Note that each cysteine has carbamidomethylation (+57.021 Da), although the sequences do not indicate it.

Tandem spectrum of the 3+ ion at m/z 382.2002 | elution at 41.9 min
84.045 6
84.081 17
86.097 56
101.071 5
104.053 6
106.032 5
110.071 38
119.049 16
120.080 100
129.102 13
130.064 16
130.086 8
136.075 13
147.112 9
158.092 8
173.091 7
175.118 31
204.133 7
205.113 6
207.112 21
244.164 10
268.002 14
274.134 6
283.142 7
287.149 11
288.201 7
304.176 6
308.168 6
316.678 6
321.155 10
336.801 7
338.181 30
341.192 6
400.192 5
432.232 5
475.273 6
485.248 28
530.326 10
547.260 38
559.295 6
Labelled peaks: y1 +R at 175.118; y2 +Y at 338.181; y3 +F at 485.248; b2 +FR at 304.176; b3 +Q at 432.232; b4 +D at 547.260; b4^2+ at 274.134; y1-NH3 at 158.092; y2-NH3 at 321.155; b2-NH3 at 287.149; internal RQD at 400.192; imm Q-NH3 at 84.045; imm L/I at 86.097; imm Q at 101.071; imm F at 120.080; imm Y at 136.075
Peptide call: FRQDLFYR (99%)
Monoisotopic mass: 1143.5825 Da
Intensity explained: 59%
Bond coverage: 6 of 7
Taxon: Nitrospira moscoviensis
Measured neutral mass: 1143.579 Da
Stretches of unproven order: F1-R2

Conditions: Source organism: Nitrospira moscoviensis. Conditions of this sample: run type: fraction series; strain: M-1; genome: NZ_CP011801.1; material: cells; medium: NOB mineral salts medium with nitrite; setting: membrane bioreactor, steady state; extract: soluble protein fraction, high pH reversed-phase fractionated; fraction: high pH fraction 6. Proteolytic enzyme: trypsin. Recorded on Q Exactive.